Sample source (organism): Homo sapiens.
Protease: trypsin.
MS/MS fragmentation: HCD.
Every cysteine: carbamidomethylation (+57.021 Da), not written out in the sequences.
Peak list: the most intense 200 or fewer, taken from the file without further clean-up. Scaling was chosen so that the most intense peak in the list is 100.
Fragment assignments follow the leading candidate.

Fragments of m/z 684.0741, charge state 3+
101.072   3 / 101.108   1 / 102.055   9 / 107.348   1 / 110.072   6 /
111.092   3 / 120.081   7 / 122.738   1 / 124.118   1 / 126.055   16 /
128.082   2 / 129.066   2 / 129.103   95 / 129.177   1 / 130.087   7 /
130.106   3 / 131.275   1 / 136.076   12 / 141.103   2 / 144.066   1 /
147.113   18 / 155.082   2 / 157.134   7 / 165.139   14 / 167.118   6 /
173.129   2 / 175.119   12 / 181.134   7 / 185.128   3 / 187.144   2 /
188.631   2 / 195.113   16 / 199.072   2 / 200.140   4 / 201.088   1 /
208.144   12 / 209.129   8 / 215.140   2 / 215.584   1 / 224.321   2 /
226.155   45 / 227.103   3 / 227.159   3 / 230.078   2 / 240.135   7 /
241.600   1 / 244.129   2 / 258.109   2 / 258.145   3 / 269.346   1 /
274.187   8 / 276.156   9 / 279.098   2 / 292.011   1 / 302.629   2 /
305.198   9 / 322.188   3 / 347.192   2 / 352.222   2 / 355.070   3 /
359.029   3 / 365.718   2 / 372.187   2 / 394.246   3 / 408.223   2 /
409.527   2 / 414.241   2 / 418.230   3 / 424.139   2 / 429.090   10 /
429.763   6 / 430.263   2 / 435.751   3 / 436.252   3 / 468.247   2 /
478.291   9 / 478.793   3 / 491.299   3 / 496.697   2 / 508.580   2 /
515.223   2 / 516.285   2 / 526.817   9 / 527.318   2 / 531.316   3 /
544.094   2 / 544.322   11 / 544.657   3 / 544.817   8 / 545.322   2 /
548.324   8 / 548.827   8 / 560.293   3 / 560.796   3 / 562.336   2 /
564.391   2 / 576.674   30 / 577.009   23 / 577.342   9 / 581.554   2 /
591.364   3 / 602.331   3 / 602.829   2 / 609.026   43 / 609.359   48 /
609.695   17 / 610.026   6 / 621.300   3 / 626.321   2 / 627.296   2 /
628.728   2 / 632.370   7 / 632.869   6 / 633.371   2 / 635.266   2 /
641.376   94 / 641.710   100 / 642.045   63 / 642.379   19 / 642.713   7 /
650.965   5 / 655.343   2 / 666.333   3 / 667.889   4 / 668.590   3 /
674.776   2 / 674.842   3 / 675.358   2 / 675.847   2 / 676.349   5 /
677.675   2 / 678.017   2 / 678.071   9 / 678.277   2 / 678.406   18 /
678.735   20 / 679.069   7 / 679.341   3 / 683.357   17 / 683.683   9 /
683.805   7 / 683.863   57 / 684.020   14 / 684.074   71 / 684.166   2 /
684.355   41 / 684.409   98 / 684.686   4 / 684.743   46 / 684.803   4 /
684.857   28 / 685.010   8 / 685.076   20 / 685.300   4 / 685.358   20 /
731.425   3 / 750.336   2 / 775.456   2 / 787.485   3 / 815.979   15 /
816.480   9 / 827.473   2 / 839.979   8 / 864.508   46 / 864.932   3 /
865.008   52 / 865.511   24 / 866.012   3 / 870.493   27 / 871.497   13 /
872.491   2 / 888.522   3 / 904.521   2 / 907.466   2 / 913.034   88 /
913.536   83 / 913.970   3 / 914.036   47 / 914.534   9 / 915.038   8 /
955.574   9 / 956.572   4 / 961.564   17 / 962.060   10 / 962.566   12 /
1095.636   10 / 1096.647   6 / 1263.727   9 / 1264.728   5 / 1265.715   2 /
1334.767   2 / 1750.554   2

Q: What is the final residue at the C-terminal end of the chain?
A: Residue: lysine (K).

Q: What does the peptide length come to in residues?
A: The peptide has 20 residues.

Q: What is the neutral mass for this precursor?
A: 2049.200 Da. Working: subtract the proton mass 1.00728 from the m/z, then multiply by 3.

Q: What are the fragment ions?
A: y1 +K (147.11) | y2 +E (276.16) | y3 +A (347.19) | y4 +A (418.23) | y5 +I (531.32) | y8 +PEL (870.49) | y8^2+ (435.75) | y10 +PK (1095.64) | y10^2+ (548.32) | y12 +PA (1263.73) | y12^2+ (632.37) | y13 +A (1334.77) | y13^2+ (667.89) | y16^2+ +PAK (815.98) | y17^2+ +P (864.51) | y17^3+ (576.67) | y18^2+ +P (913.03) | y18^3+ (609.03) | y19^2+ +P (961.56) | y19^3+ (641.38) | b2 +KP (226.16) | b8 (787.49) | b8^2+ (394.25) | b10 +PA (955.57) | b10^2+ (478.29) | b11^2+ +P (526.82) | y1-18 (129.10) | y1-17 (130.09) | y2-18 (258.15) | y18-17^2+ (904.52) | b2-18 (208.14) | b2-17 (209.13) | b3-18 (305.20) | a1 (101.11) | precursor-18^3+ (678.07) | precursor^3+ (684.07) | internal IA-28 (157.13) | internal PP-28 (167.12) | internal IA (185.13) | internal PP (195.11) | internal AK (200.14) | internal AE (201.09) | internal PE (227.10) | internal APA (240.14) | internal PPPAK (491.30) | internal PPPAKA (562.34) | Imm-E (102.06) | y1-18 M+1 (130.11) | b2 M+1 (227.16) | b10^2+ M+1 (478.79) | b11^2+ M+1 (527.32) | y10^2+ M+1 (548.83) | y17^3+ M+1 (577.01) | y17^3+ M+2 (577.34) | y18^3+ M+1 (609.36) | y18^3+ M+2 (609.70) | y18^3+ M+3 (610.03) | y12^2+ M+1 (632.87) | y12^2+ M+2 (633.37) | y19^3+ M+1 (641.71) | y19^3+ M+2 (642.05) | y19^3+ M+3 (642.38) | precursor-18^3+ M+1 (678.41) | precursor-18^3+ M+2 (678.74) | precursor-18^3+ M+3 (679.07) | precursor^3+ M+1 (684.41) | precursor^3+ M+2 (684.74) | y16^2+ M+1 (816.48) | y17^2+ M+1 (865.01) | y17^2+ M+2 (865.51) | y17^2+ M+3 (866.01) | y8 M+1 (871.50) | y18^2+ M+1 (913.54) | y18^2+ M+2 (914.04) | y18^2+ M+3 (914.53) | b10 M+1 (956.57) | y19^2+ M+1 (962.06) | y19^2+ M+2 (962.57) | y10 M+1 (1096.65) | y12 M+1 (1264.73)

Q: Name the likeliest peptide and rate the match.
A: KPPPPAKAPAPKPELIAAEK
Conf.: 99%
Other contenders: none in contention